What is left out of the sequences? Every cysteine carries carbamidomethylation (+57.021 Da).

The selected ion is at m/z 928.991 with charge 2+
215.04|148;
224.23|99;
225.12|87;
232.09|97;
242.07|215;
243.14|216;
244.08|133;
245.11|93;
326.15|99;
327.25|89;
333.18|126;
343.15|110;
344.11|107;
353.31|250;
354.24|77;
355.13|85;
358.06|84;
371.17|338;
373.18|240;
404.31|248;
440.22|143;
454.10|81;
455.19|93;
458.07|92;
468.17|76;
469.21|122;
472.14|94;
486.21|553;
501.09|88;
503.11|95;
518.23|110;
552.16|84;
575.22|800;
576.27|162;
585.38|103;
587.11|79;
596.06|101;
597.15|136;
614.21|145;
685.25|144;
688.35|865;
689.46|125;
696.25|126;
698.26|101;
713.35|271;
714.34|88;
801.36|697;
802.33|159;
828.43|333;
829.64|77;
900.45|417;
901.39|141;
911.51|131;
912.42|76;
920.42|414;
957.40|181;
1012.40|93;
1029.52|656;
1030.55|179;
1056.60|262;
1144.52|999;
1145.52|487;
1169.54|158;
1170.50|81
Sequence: KLEDQVDEVILGNATGR, probability 0.99
PTMs: none | Chemical formula: C78H133N23O29 | Calculated mass: 1855.9640 Da | Matched intensity: 77% | Protein: Putative acetyl-CoA C-acetyltransferase YhfS (yhfS, O07618) | Residues: 39-55 | Protein's organism: Bacillus subtilis | Observed mass: 1855.967 Da
Fragment assignments: 215.04 y2-NH3+ | 232.09 y2+ | 242.07 b2+ | 333.18 y3+ | 343.15 a3+ | 371.17 b3+ | 404.31 y4+ | 468.17 b4-H2O+ | 469.21 b4-NH3+ | 486.21 b4+ | 518.23 y5+ | 575.22 y6+ | 576.27 y6+ iso1 | 585.38 b10++ | 597.15 b5-NH3+ | 614.21 b5+ | 685.25 a6+ | 688.35 y7+ | 689.46 y7+ iso1 | 696.25 b6-NH3+ | 713.35 b6+ | 714.34 b6+ iso1 | 801.36 y8+ | 802.33 y8+ iso1 | 828.43 b7+ | 900.45 y9+ | 901.39 y9+ iso1 | 920.42 precursor-H2O++ | 957.40 b8+ | 1029.52 y10+ | 1030.55 y10+ iso1 | 1056.60 b9+ | 1144.52 y11+ | 1145.52 y11+ iso1 | 1169.54 b10+ | 1170.50 b10+ iso1

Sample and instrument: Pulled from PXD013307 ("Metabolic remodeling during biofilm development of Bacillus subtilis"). Biological source: Bacillus subtilis subsp. subtilis NCIB 3610 = ATCC 6051 = DSM 10. Recorded for this sample: strain: NCIB 3610; material: pellicle biofilm cells; time: 28 h. Digestion: trypsin. The fragmentation method was HCD. Fragments were measured at unit resolution, so match them within 0.5 m/z.